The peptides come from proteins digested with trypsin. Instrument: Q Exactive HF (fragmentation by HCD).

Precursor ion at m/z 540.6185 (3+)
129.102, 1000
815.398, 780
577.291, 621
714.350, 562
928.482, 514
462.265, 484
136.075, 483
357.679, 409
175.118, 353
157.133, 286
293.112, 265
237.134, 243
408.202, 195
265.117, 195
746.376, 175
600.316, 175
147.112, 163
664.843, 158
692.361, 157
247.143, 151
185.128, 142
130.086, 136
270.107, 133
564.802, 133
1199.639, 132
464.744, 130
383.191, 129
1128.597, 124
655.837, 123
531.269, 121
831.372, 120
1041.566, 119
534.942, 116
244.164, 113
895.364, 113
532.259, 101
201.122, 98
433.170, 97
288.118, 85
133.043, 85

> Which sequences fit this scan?
KYEASILTHDSSIR
Confidence: 0.99

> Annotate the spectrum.
Y immonium: 136.075
y1: 175.118
internal SI: 201.122
internal YE-CO: 265.117
internal EAS-H2O: 270.107
internal EAS: 288.118
internal YE: 293.112
y6^2: 357.679
y7^2: 408.202
y4: 462.265
y8^2: 464.744
prec-NH3^3: 534.942
y10^2: 564.802
y5: 577.291
y11^2: 600.316
y12-H2O^2: 655.837
y12^2: 664.843
b6: 692.361
y6: 714.350
y13^2: 746.376
y7: 815.398
y8: 928.482
y9: 1041.566
y10: 1128.597
y11: 1199.639

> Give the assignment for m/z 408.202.
Peak m/z 408.202 -> y7^2: the last 7 residues (THDSSIR), charge 2+.

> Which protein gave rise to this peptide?
Fibrinogen gamma chain (FGG, P02679), residues 121 to 134.

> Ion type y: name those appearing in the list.
y1, y4, y5, y6, y7, y8, y9, y10, y11, y12 and y13.